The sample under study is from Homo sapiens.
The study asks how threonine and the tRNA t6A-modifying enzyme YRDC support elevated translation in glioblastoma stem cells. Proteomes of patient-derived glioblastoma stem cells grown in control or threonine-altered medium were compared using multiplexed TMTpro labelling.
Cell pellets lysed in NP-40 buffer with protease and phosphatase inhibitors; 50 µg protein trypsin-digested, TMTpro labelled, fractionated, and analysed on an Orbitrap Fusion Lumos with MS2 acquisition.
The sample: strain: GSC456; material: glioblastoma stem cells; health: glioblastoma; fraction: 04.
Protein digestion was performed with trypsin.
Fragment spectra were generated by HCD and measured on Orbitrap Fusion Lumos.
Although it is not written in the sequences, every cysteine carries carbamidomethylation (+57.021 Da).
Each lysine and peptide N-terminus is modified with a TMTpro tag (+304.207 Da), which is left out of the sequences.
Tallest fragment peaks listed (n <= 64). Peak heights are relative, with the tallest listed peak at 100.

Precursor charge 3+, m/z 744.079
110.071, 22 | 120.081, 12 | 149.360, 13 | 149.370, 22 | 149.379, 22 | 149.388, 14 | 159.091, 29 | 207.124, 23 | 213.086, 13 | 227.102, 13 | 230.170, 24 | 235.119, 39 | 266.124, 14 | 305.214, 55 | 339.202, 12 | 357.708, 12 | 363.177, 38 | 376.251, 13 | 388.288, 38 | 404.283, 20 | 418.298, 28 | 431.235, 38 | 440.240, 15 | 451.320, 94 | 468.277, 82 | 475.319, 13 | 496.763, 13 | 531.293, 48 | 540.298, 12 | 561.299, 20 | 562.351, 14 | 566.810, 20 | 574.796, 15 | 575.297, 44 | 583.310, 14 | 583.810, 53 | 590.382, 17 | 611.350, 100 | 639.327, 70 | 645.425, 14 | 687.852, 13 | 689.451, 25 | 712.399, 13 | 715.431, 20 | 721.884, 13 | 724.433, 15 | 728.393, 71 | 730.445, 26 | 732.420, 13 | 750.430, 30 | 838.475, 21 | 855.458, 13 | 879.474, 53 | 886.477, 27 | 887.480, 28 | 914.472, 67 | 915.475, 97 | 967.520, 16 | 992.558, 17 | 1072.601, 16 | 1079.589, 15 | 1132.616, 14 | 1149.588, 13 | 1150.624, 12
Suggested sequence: AVSSTELSALENICK
Match probability: 99%
Formula: C83[13C]14H166N20[15N]4O32S
Bonds covered: 13 of 14
From protein: Threonine--tRNA ligase 2, cytoplasmic (TARS3, A2RTX5)
Position in protein: 272-286
Measured neutral mass: 2229.215 Da
Fragment annotation:
- y(1) +K, 451.320
- y(2) +C, 611.350
- y(3) +I, 724.433
- y(4) +N, 838.475
- y(5) +E, 967.520
- b(1) +A, 376.251
- b(2) +V, 475.319
- b(3) +S, 562.351
- b(5) +ST, 750.430
- b(6) +E, 879.474
- b(7) +L, 992.558
- b(8) +S, 1079.589
- b(9) +A, 1150.624
- b(5)-H2O, 732.420
- b(9)-H2O, 1132.616
- tag ion, 305.214